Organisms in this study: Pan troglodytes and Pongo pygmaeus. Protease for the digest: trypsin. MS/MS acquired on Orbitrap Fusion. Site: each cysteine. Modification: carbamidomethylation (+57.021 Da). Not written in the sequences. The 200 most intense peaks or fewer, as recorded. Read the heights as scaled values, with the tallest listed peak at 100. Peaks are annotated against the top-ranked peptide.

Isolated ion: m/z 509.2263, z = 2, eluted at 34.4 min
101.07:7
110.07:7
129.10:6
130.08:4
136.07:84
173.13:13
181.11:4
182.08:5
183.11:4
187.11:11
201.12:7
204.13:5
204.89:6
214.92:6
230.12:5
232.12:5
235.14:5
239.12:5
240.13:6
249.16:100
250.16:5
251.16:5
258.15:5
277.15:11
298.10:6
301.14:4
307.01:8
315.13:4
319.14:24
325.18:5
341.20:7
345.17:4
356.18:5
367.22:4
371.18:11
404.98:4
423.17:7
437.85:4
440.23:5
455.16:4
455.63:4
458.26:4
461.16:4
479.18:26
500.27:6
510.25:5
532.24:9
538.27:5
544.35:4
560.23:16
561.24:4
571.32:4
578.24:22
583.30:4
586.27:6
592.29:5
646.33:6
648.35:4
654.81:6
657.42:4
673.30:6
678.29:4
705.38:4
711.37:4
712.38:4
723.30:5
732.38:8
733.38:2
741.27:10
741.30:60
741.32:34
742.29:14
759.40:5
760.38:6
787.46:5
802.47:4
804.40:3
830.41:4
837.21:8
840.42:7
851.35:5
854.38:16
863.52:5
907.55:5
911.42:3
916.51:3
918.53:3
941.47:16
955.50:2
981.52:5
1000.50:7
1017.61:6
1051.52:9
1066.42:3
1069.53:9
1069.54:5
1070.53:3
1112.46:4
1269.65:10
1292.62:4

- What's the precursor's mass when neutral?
  It is 1016.438 Da, since (m/z − 1.00728) × 2 gives that value.

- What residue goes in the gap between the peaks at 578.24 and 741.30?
  The spacing comes out at 163.06. That corresponds to tyrosine (Y), residue mass 163.06.

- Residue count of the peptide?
  Number of residues: 7.

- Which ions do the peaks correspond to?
  y1+ +Y = 182.08 | y2+ +H = 319.14 | y3+ +C = 479.18 | y4+ +V = 578.24 | y5+ +Y = 741.30 | y6+ +L = 854.38 | b2+ +YL = 277.15 | b3+ +Y = 440.23 | y3-H2O+ = 461.16 | y4-H2O+ = 560.23 | a2+ = 249.16 | CH internal = 298.10 | Imm-H = 110.07 | Imm-Y = 136.07 | a2+ iso1 = 250.16

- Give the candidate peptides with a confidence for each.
  YLYVCHY [0.99]

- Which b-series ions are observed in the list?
  b2 and b3.

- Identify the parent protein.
  CRISP1 isoform 2 (CRISP1, A0A6D2X370, Pan troglodytes), residues 169 to 175; it is shared, with other genes numbering 1.

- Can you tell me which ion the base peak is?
  The signal at m/z 249.16 is annotated a2+: the first 2 residues (YL), charge 1+, minus CO.